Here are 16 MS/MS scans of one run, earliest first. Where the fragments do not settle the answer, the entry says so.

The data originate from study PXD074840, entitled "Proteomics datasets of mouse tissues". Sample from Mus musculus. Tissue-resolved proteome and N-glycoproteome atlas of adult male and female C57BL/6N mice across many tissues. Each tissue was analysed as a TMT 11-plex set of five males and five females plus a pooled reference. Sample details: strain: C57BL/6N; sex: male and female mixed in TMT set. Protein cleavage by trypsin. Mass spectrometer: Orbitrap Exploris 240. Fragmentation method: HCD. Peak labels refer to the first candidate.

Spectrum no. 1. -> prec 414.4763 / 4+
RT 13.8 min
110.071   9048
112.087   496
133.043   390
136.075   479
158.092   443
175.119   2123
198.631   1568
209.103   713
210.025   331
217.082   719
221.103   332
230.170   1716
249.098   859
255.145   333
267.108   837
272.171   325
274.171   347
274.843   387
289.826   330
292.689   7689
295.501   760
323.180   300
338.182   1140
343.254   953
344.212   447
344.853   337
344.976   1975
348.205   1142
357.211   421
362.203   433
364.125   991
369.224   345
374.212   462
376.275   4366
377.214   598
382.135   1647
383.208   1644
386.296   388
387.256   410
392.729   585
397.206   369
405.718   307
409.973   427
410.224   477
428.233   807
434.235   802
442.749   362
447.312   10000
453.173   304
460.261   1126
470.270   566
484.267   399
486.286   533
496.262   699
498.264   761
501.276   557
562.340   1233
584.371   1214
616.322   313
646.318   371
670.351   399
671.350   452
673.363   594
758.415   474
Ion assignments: 175.119 = y1, 374.212 = y3, 758.415 = y7, 501.276 = y9^2+, 616.322 = y11^2+, 158.092 = y1-NH3, 470.270 = y4-NH3, 409.973 = parent-H2O^4+, 110.071 = imm(H), 112.087 = imm(R-NH3), 230.170 = tag ion, 410.224 = parent-H2O^4+ isotope
Rank 1: [+229.1629]-GHTESRPSSLAQR
P(correct): 90%
Monoisotopic mass: 1653.8750 Da
Precursor neutral mass: 1653.876 Da

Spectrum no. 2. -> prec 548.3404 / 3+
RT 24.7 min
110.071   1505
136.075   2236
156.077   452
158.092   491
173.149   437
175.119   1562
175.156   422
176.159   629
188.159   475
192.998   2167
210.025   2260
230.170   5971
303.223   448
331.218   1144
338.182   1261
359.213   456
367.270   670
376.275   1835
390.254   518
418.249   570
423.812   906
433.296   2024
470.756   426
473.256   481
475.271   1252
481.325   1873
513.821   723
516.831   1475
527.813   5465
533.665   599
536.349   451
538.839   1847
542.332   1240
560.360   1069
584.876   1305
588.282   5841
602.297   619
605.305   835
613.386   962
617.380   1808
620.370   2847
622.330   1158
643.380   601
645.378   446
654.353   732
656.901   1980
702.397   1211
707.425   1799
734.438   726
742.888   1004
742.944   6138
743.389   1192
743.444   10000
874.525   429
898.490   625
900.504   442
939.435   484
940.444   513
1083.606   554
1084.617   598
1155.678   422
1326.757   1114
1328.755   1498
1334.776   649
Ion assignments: 376.275 = y1, 560.360 = y3, 617.380 = y4, 536.349 = y6^2+, 584.876 = y7^2+, 613.386 = y8^2+, 656.901 = y9^2+, 331.218 = b1, 418.249 = b2, 475.271 = b3, 513.821 = b6^2+, 542.332 = b7^2+, 303.223 = a1, 390.254 = a2, 230.170 = tag ion
Rank 1: [+229.1629]-TSGPPK[+229.1629]GPSK[+229.1629]
P(correct): 99%
Monoisotopic mass: 1642.0022 Da
Precursor neutral mass: 1641.999 Da

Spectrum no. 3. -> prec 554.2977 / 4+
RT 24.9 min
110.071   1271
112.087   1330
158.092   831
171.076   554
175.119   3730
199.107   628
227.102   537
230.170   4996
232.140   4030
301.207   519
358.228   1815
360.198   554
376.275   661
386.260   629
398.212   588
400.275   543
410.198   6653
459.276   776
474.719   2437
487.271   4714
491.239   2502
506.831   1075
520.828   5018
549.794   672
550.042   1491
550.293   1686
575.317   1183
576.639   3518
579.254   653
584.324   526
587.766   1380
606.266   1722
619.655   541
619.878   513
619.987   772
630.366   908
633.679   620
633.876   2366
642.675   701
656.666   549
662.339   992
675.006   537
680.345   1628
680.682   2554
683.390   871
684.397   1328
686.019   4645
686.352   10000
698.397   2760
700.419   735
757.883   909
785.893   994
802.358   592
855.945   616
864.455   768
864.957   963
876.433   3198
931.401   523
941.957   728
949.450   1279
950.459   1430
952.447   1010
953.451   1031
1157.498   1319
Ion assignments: 175.119 = y1, 360.198 = y3, 491.239 = y4, 606.266 = y5, 410.198 = y7^2+, 474.719 = y8^2+, 587.766 = y10^2+, 864.455 = y13^2+, 576.639 = y13^3+, 619.655 = y14^3+, 358.228 = b1, 487.271 = b2, 584.324 = b3, 683.390 = b4, 520.828 = b5^2+, 633.876 = b7^2+, 698.397 = b8^2+, 575.317 = b11^3+, 642.675 = b13^3+, 158.092 = y1-NH3, 802.358 = y7-NH3, 931.401 = y8-NH3, 1157.498 = y10-NH3, 579.254 = y10-NH3^2+, 757.883 = y11-NH3^2+, 855.945 = y13-NH3^2+, 459.276 = a2, 549.794 = parent-H2O^4+, 550.042 = parent-NH3^4+, 199.107 = internal EP-CO, 227.102 = internal EP, 112.087 = imm(R-NH3), 230.170 = tag ion, 550.293 = parent-NH3^4+ isotope, 619.987 = y14^3+ isotope, 864.957 = y13^2+ isotope
Rank 1: [+229.1629]-QEPVK[+229.1629]PEEGRDMANR
P(correct): 99%
Monoisotopic mass: 2213.1628 Da
Precursor neutral mass: 2213.162 Da

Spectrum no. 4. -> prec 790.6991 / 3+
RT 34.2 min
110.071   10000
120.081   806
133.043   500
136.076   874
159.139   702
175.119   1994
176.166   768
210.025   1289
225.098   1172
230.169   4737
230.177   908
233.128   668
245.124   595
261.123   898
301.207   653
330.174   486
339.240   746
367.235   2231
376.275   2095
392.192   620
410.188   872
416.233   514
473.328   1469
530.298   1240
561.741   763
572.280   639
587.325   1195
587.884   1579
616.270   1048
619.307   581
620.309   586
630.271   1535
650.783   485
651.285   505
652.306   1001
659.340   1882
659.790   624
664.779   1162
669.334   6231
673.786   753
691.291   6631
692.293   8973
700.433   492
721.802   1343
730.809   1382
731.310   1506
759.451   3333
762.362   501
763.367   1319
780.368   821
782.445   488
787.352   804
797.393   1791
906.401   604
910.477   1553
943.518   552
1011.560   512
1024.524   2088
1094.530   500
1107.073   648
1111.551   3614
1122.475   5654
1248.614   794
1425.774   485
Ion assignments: 175.119 = y1, 572.280 = y4, 669.334 = y5, 797.393 = y6, 910.477 = y7, 1024.524 = y8, 1111.551 = y9, 1248.614 = y10, 367.235 = b1, 530.298 = b2, 659.340 = b3, 330.174 = b3^2+, 410.188 = b4^2+, 906.401 = b5, 1122.475 = b7, 561.741 = b7^2+, 630.271 = b8^2+, 673.786 = b9^2+, 730.809 = b10^2+, 787.352 = b11^2+, 245.124 = y2-NH3, 392.192 = y3-NH3, 652.306 = y5-NH3, 780.368 = y6-NH3, 1094.530 = y9-NH3, 664.779 = b9-H2O^2+, 721.802 = b10-H2O^2+, 339.240 = a1, 225.098 = internal HS, 233.128 = internal PY-CO, 261.123 = internal PY, 110.071 = imm(H), 120.081 = imm(F), 133.043 = imm(C(cam)), 136.076 = imm(Y), 230.169 = tag ion, 731.310 = b10^2+ isotope
Rank 1: [+229.1629]-HYEC[+57.0215]STDHSNLQPYFSR
P(correct): 99%
Monoisotopic mass: 2369.0698 Da
Precursor neutral mass: 2369.075 Da

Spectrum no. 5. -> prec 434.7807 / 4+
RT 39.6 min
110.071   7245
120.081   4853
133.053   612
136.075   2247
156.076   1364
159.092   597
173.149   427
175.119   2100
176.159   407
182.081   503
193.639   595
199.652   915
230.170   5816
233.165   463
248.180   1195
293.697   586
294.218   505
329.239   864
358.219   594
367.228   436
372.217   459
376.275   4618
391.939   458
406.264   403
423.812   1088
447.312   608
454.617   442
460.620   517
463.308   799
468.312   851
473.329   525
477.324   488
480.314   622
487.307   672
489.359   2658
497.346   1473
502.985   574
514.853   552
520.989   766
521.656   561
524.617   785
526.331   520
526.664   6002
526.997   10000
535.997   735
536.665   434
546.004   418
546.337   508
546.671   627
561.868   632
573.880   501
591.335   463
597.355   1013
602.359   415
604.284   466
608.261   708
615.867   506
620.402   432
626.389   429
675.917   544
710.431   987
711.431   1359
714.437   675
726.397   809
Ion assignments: 376.275 = y1, 489.359 = y2, 423.812 = y3^2+, 497.346 = y4^2+, 561.868 = y5^2+, 626.389 = y6^2+, 675.917 = y7^2+, 193.639 = b1^2+, 372.217 = b4^2+, 468.312 = b2-NH3, 597.355 = b3-NH3, 726.397 = b4-NH3, 615.867 = b6-NH3^2+, 120.081 = imm(F), 230.170 = tag ion
Rank 1: [+229.1629]-RVEEFK[+229.1629]LK[+229.1629]
P(correct): 99%
Monoisotopic mass: 1735.0965 Da
Precursor neutral mass: 1735.094 Da

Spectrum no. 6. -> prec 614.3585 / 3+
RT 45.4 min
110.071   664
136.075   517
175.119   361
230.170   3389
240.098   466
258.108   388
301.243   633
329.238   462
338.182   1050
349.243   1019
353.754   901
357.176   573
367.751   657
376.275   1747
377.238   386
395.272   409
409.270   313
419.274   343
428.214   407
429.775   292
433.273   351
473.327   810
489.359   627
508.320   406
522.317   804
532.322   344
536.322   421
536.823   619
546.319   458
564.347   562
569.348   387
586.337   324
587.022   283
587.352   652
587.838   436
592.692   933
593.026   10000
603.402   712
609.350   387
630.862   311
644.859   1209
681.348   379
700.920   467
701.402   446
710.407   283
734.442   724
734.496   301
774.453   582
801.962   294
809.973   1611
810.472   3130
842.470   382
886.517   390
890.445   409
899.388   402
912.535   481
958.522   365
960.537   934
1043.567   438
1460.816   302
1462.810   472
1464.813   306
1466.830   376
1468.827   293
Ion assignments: 376.275 = y1, 489.359 = y2, 603.402 = y3, 734.442 = y4, 960.537 = y6, 377.238 = b1, 734.496 = b2, 367.751 = b2^2+, 1043.567 = y7-CH4SO, 349.243 = a1, 593.026 = parent-CH4SO^3+, 230.170 = tag ion
Rank 1: [+229.1629]-FK[+229.1629]M[+15.9949]PEMNIK[+229.1629]
P(correct): 55%
Other contenders: [+229.1629]-FK[+229.1629]MPEM[+15.9949]NIK[+229.1629] (prob. 35%)
The doubt is over which residue is modified.
Precursor neutral mass: 1840.054 Da

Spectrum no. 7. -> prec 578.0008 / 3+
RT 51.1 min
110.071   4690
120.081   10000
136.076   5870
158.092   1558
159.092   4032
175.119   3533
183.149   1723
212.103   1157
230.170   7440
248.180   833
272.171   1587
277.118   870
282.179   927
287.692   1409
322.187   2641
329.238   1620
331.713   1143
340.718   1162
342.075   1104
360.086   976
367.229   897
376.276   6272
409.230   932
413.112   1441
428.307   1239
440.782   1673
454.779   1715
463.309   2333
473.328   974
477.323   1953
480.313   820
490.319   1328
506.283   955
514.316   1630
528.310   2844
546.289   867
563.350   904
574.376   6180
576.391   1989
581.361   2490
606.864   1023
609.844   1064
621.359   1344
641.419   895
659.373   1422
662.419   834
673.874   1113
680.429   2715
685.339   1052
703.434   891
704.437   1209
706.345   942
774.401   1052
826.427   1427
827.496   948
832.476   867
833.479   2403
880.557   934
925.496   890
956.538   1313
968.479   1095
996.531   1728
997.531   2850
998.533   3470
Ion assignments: 376.276 = y1, 477.323 = y2, 574.376 = y3, 287.692 = y3^2+, 367.229 = b1, 480.313 = b2, 581.361 = b3, 680.429 = b4, 340.718 = b4^2+, 827.496 = b5, 956.538 = b6, 563.350 = b3-H2O, 282.179 = b3-H2O^2+, 662.419 = b4-H2O, 331.713 = b4-H2O^2+, 110.071 = imm(H), 120.081 = imm(F), 230.170 = tag ion
Rank 1: [+229.1629]-HLTVFEAMPTK[+229.1629]
P(correct): 99%
Monoisotopic mass: 1730.9795 Da
Precursor neutral mass: 1730.981 Da

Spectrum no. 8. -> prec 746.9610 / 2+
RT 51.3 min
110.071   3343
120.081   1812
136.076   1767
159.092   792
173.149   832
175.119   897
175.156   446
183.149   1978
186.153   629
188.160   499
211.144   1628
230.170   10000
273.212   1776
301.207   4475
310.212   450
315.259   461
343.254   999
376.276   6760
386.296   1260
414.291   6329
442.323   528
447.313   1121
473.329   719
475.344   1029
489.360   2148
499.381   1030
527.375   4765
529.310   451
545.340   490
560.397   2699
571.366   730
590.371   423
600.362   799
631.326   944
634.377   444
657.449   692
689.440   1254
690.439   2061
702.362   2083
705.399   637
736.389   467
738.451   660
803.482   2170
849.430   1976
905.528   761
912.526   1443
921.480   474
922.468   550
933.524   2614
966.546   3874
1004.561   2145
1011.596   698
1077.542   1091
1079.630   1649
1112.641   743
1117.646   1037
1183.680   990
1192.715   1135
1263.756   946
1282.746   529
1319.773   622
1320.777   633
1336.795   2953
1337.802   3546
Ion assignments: 376.276 = y1, 489.360 = y2, 560.397 = y3, 966.546 = y7, 1079.630 = y8, 1192.715 = y9, 301.207 = b1, 414.291 = b2, 527.375 = b3, 933.524 = b7, 1004.561 = b8, 1117.646 = b9, 690.439 = y4-NH3, 273.212 = a1, 386.296 = a2, 499.381 = a3, 905.528 = a7, 738.451 = parent-NH3^2+, 120.081 = imm(F), 230.170 = tag ion
Rank 1: [+229.1629]-ALIDSGFAIK[+229.1629]
P(correct): 99%
Monoisotopic mass: 1491.9067 Da
Precursor neutral mass: 1491.907 Da

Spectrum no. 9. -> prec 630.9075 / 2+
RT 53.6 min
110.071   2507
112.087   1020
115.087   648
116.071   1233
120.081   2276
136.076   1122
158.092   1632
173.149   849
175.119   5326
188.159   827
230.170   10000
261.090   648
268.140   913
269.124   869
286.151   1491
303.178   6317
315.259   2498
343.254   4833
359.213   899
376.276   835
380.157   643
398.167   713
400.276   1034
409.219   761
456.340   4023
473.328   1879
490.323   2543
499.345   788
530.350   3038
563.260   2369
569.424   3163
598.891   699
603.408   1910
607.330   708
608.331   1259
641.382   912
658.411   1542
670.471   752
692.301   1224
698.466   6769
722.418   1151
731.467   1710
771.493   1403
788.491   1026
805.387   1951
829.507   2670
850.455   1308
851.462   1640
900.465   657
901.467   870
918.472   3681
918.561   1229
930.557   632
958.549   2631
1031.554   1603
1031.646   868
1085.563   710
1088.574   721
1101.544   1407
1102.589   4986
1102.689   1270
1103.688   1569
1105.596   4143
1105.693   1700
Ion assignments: 376.276 = y1, 473.328 = y2, 530.350 = y3, 658.411 = y4, 771.493 = y5, 918.561 = y6, 343.254 = b1, 490.323 = b2, 603.408 = b3, 731.467 = b4, 788.491 = b5, 641.382 = y4-NH3, 315.259 = a1, 120.081 = imm(F), 230.170 = tag ion
Rank 1: [+229.1629]-LFLQGPK[+229.1629]
P(correct): 99%
Monoisotopic mass: 1259.8007 Da
Precursor neutral mass: 1259.800 Da
Probable co-eluting peptide: [+229.1629]-LLIEMEQR, charge 2, m/z 630.86; its peaks: 175.119 = y1, 303.178 = y2, 456.340 = b2, 563.260 = y4, 569.424 = b3, 692.301 = y5, 698.466 = b4, 805.387 = y6, 829.507 = b5, 918.472 = y7, 958.549 = b6

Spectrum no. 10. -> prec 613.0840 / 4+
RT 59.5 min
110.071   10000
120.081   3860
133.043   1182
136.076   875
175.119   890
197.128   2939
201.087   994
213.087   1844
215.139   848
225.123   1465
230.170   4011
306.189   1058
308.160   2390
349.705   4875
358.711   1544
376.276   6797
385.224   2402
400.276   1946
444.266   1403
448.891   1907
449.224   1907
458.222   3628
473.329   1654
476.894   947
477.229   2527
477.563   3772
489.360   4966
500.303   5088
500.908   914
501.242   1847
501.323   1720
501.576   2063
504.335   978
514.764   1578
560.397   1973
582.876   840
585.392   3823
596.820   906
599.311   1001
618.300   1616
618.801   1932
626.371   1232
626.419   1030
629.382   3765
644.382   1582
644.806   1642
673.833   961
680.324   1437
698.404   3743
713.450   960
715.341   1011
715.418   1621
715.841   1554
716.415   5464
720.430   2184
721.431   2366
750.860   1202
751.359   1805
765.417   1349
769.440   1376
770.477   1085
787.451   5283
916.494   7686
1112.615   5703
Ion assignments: 376.276 = y1, 489.360 = y2, 626.419 = y3, 444.266 = b2, 644.382 = b4, 715.418 = b5, 596.820 = y8-NH3^2+, 626.371 = b4-H2O, 110.071 = imm(H), 230.170 = tag ion
Rank 1: [+229.1629]-VDISAPDVDVQGPDWHLK[+229.1629]
P(correct): 90%
Monoisotopic mass: 2448.3055 Da
Precursor neutral mass: 2448.307 Da

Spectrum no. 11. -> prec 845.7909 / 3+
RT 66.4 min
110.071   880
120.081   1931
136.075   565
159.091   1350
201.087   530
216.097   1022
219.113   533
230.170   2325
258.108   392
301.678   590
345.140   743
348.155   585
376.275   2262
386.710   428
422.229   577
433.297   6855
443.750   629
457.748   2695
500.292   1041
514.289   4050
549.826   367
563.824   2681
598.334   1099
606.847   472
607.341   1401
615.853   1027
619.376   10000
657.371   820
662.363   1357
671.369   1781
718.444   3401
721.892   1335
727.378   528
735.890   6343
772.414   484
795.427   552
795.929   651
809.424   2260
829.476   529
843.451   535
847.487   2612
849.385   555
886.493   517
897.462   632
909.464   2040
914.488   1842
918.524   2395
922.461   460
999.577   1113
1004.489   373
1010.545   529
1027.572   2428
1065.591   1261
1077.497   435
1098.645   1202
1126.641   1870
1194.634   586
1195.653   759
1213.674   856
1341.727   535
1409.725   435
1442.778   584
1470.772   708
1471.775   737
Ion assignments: 376.275 = y1, 433.297 = y2, 619.376 = y3, 718.444 = y4, 847.487 = y5, 918.524 = y6, 1065.591 = y7, 1194.634 = y8, 1409.725 = y10, 772.414 = b4, 386.710 = b4^2+, 843.451 = b5, 422.229 = b5^2+, 914.488 = b6, 457.748 = b6^2+, 1027.572 = b7, 514.289 = b7^2+, 1126.641 = b8, 563.824 = b8^2+, 1213.674 = b9, 607.341 = b9^2+, 1341.727 = b10, 671.369 = b10^2+, 1470.772 = b11, 735.890 = b11^2+, 809.424 = b12^2+, 909.464 = b14^2+, 301.678 = y3-NH3^2+, 829.476 = y5-H2O, 897.462 = b6-NH3, 1010.545 = b7-NH3, 1195.653 = b9-H2O, 598.334 = b9-H2O^2+, 662.363 = b10-H2O^2+, 727.378 = b11-NH3^2+, 886.493 = a6, 999.577 = a7, 1098.645 = a8, 1442.778 = a11, 201.087 = internal EA, 216.097 = internal SQ, 219.113 = internal FA, 258.108 = internal QE, 345.140 = internal SQE, 348.155 = internal EFA, 120.081 = imm(F), 159.091 = imm(W), 230.170 = tag ion, 1471.775 = b11 isotope
Rank 1: [+229.1629]-RQEEAALVSQEFAEVWGK[+229.1629]
P(correct): 99%
Monoisotopic mass: 2534.3535 Da
Precursor neutral mass: 2534.351 Da

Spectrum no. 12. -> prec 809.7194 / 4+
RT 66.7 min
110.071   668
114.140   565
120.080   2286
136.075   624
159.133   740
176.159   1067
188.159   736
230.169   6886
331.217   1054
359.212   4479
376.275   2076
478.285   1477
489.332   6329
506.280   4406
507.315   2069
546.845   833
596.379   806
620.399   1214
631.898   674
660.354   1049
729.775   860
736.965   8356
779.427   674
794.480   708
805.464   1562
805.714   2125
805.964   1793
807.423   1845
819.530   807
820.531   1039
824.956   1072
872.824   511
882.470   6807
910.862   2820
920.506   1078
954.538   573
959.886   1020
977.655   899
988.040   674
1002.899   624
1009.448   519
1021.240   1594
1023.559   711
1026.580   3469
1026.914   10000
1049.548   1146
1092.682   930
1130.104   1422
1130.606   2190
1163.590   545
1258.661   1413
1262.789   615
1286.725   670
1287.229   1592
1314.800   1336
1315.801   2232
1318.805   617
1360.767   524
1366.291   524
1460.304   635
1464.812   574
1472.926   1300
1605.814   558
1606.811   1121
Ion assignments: 376.275 = y1, 507.315 = y2, 620.399 = y3, 977.655 = y4, 489.332 = y4^2+, 1092.682 = y5, 546.845 = y5^2+, 596.379 = y6^2+, 1262.789 = y7, 631.898 = y7^2+, 1472.926 = y9, 736.965 = y9^2+, 794.480 = y10^2+, 729.775 = y13^3+, 910.862 = y18^3+, 959.886 = y19^3+, 359.212 = b1, 506.280 = b2, 660.354 = b4, 807.423 = b5, 920.506 = b6, 1049.548 = b7, 1163.590 = b8, 824.956 = b10^2+, 882.470 = b11^2+, 1130.104 = b16^2+, 872.824 = b17^3+, 331.217 = a1, 478.285 = a2, 779.427 = a5, 805.464 = parent-NH3^4+, 120.080 = imm(F), 230.169 = tag ion, 805.714 = parent-NH3^4+ isotope, 805.964 = parent-NH3^4+ 2nd isotope, 1130.606 = b16^2+ isotope
Rank 1: [+229.1629]-EFPGFLENQK[+229.1629]DPLAVDK[+229.1629]IMK[+229.1629]
P(correct): 99%
Monoisotopic mass: 3234.8498 Da
Precursor neutral mass: 3234.848 Da

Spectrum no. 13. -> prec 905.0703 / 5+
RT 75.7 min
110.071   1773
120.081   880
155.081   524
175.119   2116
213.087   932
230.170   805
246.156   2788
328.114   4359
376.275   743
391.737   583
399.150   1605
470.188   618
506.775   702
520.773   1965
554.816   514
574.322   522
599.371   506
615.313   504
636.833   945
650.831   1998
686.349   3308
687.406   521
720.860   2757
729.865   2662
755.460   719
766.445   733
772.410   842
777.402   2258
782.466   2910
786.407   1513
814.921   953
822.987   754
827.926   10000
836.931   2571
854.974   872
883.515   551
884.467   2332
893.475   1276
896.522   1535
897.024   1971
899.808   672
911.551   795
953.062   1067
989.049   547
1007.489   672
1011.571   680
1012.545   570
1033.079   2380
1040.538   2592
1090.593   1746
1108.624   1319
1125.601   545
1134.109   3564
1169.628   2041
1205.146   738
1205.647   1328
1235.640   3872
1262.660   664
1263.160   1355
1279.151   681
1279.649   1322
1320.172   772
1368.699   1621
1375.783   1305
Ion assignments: 175.119 = y1, 782.466 = y6, 391.737 = y6^2+, 883.515 = y7, 1011.571 = y9, 1108.624 = y10, 554.816 = y10^2+, 1375.783 = y13, 766.445 = y14^2+, 822.987 = y15^2+, 896.522 = y16^2+, 953.062 = y17^2+, 1033.079 = y18^2+, 1090.593 = y19^2+, 1134.109 = y20^2+, 1169.628 = y21^2+, 1205.146 = y22^2+, 1262.660 = y23^2+, 1320.172 = y24^2+, 1368.699 = y25^2+, 574.322 = b4, 687.406 = b5, 1040.538 = b8, 520.773 = b8^2+, 650.831 = b10^2+, 686.349 = b11^2+, 729.865 = b12^2+, 786.407 = b13^2+, 836.931 = b14^2+, 893.475 = b15^2+, 1279.649 = b35^3+, 1125.601 = y20-NH3^2+, 720.860 = b12-H2O^2+, 777.402 = b13-H2O^2+, 827.926 = b14-H2O^2+, 884.467 = b15-H2O^2+, 1012.545 = a8, 155.081 = internal PG, 213.087 = internal PD, 328.114 = internal PDD, 399.150 = internal PDDA, 470.188 = internal PDDAA, 110.071 = imm(H), 120.081 = imm(F), 230.170 = tag ion, 897.024 = y16^2+ isotope, 1205.647 = y22^2+ isotope, 1263.160 = y23^2+ isotope
Rank 1: [+229.1629]-AMAALTDHPYASLTLPDDAASDC[+57.0215]LFLRPGLPGATPFLLHR
P(correct): 99%
Monoisotopic mass: 4520.3188 Da
Precursor neutral mass: 4520.315 Da

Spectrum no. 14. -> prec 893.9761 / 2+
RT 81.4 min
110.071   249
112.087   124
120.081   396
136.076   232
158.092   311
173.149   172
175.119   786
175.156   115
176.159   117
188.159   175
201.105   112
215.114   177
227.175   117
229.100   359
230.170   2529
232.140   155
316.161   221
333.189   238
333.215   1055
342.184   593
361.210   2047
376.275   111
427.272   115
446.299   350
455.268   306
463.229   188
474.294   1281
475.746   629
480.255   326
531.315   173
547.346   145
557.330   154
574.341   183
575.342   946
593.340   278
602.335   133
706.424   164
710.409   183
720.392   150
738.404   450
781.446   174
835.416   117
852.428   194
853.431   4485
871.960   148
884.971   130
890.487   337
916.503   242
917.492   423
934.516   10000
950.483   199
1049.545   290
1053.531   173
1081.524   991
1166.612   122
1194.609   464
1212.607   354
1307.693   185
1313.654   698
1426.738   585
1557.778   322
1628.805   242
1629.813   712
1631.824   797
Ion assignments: 175.119 = y1, 232.140 = y2, 333.189 = y3, 480.255 = y4, 593.340 = y5, 706.424 = y6, 934.516 = y8, 1049.545 = y9, 1212.607 = y10, 1313.654 = y11, 1426.738 = y12, 361.210 = b1, 474.294 = b2, 575.342 = b3, 738.404 = b4, 853.431 = b5, 950.483 = b6, 1081.524 = b7, 1194.609 = b8, 1307.693 = b9, 158.092 = y1-NH3, 215.114 = y2-NH3, 316.161 = y3-NH3, 463.229 = y4-NH3, 916.503 = y8-H2O, 917.492 = y8-NH3, 557.330 = b3-H2O, 720.392 = b4-H2O, 835.416 = b5-H2O, 333.215 = a1, 446.299 = a2, 547.346 = a3, 710.409 = a4, 1053.531 = a7, 1166.612 = a8, 884.971 = parent-H2O^2+, 201.105 = internal PM-CO, 227.175 = internal LL, 229.100 = internal PM, 342.184 = internal PML, 455.268 = internal PMLL, 602.335 = internal PMLLF, 112.087 = imm(R-NH3), 120.081 = imm(F), 136.076 = imm(Y), 230.170 = tag ion
Rank 1: [+229.1629]-MLTYDPMLLFTGR
P(correct): 99%
Monoisotopic mass: 1785.9360 Da
Precursor neutral mass: 1785.938 Da

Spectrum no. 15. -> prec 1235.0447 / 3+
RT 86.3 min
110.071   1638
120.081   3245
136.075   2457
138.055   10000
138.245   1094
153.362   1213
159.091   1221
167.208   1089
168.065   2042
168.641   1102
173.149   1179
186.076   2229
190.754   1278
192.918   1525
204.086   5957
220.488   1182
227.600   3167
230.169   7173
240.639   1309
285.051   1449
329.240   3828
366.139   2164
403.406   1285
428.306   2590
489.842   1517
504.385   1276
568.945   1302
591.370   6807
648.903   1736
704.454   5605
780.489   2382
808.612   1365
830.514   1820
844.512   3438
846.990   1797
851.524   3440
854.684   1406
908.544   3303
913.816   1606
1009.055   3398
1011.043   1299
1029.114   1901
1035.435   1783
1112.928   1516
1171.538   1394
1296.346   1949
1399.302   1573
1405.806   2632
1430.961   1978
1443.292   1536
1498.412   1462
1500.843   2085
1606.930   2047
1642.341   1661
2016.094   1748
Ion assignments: 1405.806 = y13, 2016.094 = y19, 329.240 = b1, 428.306 = b2, 591.370 = b3, 704.454 = b4, 851.524 = b5, 908.544 = b6, 844.512 = b11^2+, 120.081 = imm(F), 136.075 = imm(Y), 230.169 = tag ion
Rank 1: [+229.1629]-VVYIFGPPVK[+229.1629]EPPTDVTPTFLTTGVLSTLR
P(correct): 90%
Monoisotopic mass: 3702.1054 Da
Precursor neutral mass: 3702.112 Da

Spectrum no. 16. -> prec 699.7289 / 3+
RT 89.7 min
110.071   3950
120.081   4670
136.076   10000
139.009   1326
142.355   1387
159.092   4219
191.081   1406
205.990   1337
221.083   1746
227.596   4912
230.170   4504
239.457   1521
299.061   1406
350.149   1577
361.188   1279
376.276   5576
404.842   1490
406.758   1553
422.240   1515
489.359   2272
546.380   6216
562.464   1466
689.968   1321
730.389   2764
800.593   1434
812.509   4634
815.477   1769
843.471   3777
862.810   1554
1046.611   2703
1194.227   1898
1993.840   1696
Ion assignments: 376.276 = y1, 489.359 = y2, 546.380 = y3, 730.389 = b3, 843.471 = b4, 815.477 = a4, 136.076 = imm(Y), 159.092 = imm(W), 230.170 = tag ion
Rank 1: [+229.1629]-WWQLPYYWVGIK[+229.1629]
P(correct): 90%
Monoisotopic mass: 2096.1653 Da
Precursor neutral mass: 2096.165 Da